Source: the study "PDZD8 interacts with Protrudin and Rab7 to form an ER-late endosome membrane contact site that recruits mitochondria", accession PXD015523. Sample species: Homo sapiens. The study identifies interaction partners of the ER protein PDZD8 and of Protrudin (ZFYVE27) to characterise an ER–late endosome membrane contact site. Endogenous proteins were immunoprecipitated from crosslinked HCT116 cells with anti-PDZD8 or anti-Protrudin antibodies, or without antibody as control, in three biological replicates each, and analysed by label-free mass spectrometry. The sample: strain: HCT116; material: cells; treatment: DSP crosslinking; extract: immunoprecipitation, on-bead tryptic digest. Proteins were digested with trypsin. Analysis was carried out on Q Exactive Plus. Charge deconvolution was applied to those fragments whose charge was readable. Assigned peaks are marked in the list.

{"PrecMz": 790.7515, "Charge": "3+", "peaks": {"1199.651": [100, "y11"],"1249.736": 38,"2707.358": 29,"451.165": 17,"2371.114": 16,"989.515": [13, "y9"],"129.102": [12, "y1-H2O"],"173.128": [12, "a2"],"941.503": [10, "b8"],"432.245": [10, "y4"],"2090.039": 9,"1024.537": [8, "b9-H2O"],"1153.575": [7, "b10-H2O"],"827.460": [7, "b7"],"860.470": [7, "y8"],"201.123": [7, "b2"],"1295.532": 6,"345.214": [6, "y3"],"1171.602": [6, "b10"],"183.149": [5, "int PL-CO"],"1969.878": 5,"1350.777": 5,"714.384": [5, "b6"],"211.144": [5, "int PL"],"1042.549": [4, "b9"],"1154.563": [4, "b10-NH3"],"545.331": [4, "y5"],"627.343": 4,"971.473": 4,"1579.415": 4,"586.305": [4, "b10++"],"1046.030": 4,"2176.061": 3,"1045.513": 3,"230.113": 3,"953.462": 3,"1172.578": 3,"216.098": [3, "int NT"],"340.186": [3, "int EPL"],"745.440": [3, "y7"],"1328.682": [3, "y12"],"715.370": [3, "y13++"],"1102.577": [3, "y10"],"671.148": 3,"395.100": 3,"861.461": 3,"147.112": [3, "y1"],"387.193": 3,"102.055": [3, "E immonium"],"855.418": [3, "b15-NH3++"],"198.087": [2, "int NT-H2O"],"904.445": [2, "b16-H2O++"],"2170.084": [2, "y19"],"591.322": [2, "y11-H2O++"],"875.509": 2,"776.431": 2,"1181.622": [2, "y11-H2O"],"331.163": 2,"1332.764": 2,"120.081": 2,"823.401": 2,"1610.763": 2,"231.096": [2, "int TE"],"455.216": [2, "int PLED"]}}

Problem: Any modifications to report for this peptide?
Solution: No, none.

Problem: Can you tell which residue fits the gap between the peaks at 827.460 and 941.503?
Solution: For a gap of 114.043, the match is asparagine (N), with residue mass 114.043.

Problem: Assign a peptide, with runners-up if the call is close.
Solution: TVKQEQINTEPLEDTVLSPTK (confidence 0.99)